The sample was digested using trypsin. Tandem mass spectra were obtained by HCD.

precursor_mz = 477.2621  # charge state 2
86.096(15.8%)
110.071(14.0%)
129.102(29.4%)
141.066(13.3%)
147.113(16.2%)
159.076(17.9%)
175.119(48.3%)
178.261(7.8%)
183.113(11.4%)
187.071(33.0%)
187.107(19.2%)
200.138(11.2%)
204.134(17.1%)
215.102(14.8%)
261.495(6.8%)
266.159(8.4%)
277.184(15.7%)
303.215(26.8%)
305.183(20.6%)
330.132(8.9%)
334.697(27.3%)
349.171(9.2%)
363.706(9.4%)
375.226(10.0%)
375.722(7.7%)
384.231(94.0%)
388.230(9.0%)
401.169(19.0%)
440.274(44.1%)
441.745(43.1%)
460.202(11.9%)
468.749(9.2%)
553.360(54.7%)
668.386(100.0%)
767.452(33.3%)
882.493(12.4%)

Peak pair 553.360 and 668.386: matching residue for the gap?
Spacing 115.026 -> aspartate (D), residue mass 115.027.

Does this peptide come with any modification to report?
No modification to report.

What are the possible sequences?
ADVDLHKR
Assignment confidence: 99%

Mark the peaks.
668.39,y5
384.23,y6^2
553.36,y4
175.12,y1
440.27,y3
441.75,y7^2
767.45,y6
187.07,b2
334.70,y5^2
303.22,y2
187.11,internal-DV-CO
401.17,b4
159.08,a2
86.10,imm. L/I
277.18,y4^2
215.10,internal-DV
110.07,imm. H
375.23,y6-H2O^2
468.75,parent-NH3^2
330.13,internal-DVD
375.72,y6-NH3^2